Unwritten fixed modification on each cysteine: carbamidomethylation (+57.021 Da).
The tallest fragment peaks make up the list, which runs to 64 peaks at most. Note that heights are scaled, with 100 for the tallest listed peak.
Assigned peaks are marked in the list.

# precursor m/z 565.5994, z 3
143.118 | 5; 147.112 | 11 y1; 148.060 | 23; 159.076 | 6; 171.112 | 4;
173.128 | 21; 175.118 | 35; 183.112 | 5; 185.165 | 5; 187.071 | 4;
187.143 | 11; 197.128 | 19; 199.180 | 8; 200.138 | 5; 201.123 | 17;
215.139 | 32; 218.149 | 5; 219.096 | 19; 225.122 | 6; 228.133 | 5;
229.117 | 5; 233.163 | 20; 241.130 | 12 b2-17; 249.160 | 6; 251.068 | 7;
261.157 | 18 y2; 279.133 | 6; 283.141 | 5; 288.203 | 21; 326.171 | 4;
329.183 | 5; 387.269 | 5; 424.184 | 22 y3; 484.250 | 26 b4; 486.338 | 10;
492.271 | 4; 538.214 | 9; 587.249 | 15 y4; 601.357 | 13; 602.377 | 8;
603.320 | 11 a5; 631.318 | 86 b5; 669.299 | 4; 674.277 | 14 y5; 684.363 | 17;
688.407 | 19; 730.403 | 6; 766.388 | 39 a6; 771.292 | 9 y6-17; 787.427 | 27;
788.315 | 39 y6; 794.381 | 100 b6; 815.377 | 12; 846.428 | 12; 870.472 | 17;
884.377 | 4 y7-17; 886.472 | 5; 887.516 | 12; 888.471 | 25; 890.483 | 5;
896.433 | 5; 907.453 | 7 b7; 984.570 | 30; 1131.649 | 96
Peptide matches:
  TRPEFYLNSYM(diox)NK (0.90)
Monoisotopic mass: 1693.7770 Da
Mass error: -0.4 ppm
Matched intensity: 39%
Backbone bonds with an ion: 9 of 12
Protein: Collagen alpha-3(VI) chain (COL6A3, P12111)
Position in protein: 1076-1088
Organism: Homo sapiens
Observed mass: 1693.776 Da
Residues whose order the peaks leave open: T1-E4

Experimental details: The origin of the sample is Homo sapiens. Digested with trypsin.